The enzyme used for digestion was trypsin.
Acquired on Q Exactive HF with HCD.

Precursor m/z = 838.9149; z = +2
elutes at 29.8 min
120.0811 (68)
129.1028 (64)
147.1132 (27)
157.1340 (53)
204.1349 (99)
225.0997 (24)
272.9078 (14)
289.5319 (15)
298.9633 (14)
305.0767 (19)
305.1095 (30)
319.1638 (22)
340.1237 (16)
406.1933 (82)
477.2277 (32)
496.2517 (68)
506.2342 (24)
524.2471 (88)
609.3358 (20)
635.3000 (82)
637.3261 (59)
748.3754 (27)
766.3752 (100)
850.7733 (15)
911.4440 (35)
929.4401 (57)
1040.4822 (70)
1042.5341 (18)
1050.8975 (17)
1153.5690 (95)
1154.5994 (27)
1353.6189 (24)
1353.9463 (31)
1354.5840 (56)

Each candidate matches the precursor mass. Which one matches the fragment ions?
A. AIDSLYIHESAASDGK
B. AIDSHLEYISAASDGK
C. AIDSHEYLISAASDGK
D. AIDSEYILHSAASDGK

B (AIDSHLEYISAASDGK).

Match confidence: secure
Fragment annotation: y1-H2O+ (129.1028), y1+ (147.1132), a2+ (157.1340), y2+ (204.1349), internal SH (225.0997), y3+ (319.1638), internal DSH (340.1237), y4+ (406.1933), y5+ (477.2277), a5+ (496.2517), b5-H2O+ (506.2342), b5+ (524.2471), a6+ (609.3358), y7+ (635.3000), b6+ (637.3261), y8+ (748.3754), b7+ (766.3752), y9+ (911.4440), b8+ (929.4401), y10+ (1040.4822), b9+ (1042.5341), y11+ (1153.5690)